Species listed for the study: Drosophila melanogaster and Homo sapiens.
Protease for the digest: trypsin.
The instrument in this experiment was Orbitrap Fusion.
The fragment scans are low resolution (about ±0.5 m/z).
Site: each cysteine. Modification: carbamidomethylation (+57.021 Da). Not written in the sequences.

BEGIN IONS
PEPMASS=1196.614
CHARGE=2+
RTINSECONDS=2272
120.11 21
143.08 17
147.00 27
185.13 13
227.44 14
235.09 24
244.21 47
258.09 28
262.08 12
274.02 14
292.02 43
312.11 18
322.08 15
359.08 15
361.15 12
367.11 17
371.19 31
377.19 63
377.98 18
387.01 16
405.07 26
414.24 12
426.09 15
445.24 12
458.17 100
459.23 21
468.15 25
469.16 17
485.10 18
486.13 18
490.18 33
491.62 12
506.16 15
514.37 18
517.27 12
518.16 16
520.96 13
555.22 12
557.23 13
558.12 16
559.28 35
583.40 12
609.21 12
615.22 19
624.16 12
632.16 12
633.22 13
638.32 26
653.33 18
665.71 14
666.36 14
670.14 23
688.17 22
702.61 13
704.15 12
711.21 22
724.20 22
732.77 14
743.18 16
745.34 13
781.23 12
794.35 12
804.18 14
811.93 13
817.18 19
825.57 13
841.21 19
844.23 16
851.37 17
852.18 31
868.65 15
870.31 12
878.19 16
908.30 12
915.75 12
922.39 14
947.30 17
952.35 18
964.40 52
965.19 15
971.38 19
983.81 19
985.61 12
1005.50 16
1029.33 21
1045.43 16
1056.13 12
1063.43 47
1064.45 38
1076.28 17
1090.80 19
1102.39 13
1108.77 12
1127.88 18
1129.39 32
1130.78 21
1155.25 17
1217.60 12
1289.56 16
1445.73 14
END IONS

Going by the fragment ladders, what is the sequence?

The precursor, m/z 1196.614 with charge state 2+, has neutral mass 2391.213 Da.

Series: y; read from: C-terminus; start: water plus a proton (19.018):
y1 147.00: +127.98 = K/Q
y2 262.08: +115.08 = D
y3 361.15: +99.07 = V
y4 458.17: +97.02 = P
y5 559.28: +101.11 = T
y6 688.17: +128.89 = E
y7 817.18: +129.01 = E
y8 964.40: +147.22 = F
y9 1063.43: +99.03 = V
y11 1289.56: +226.13 = a gap consistent with E + P, or L/I + L/I
y? 1445.73: +156.17 = a gap consistent with R, or G + V
Whole peptide (MH+) minus the last y ion: 946.49 = a gap, left open

b series, N-terminal residue first, counted from a proton (1.007):
b2 235.09: +234.08 = a gap consistent with A + Y, or F + S, or H + P, or M(+15.99) + S
b3 292.02: +56.93 = G
b4 405.07: +113.05 = L/I
b5 518.16: +113.09 = L/I
b6 633.22: +115.06 = D

From b 633.22, y 1445.73 and the neutral mass: 314.28 = a gap consistent with K/Q + W

So far the sequence reads (234.08 Da)GLLD(314.28 Da)(156.17 Da)(226.13 Da)VFEETPVD(K/Q), with masses in place of the unread parts. Leu and Ile weigh the same, so both are written L.

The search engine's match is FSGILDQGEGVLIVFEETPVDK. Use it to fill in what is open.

234.08 Da is FS, whose residues add up to 234.100.
314.28 Da is QGE, whose residues add up to 314.123.
156.17 Da is GV, whose residues add up to 156.090.
226.13 Da is LI, whose residues add up to 226.168.
The peptide's calculated mass is 2391.221 Da.

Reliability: 0.99
Matched peaks:
147.00	y1
235.09	b2
262.08	y2
274.02	b3-H2O
292.02	b3
361.15	y3
377.19	a4
387.01	b4-H2O
405.07	b4
458.17	y4
459.23	y4 isotope
490.18	a5
518.16	b5
559.28	y5
615.22	b6-H2O
633.22	b6
688.17	y6
743.18	b7-H2O
817.18	y7
947.30	b9 or y8-NH3
964.40	y8
1045.43	y9-H2O
1063.43	y9
1064.45	y9 isotope
1289.56	y11
1445.73	y13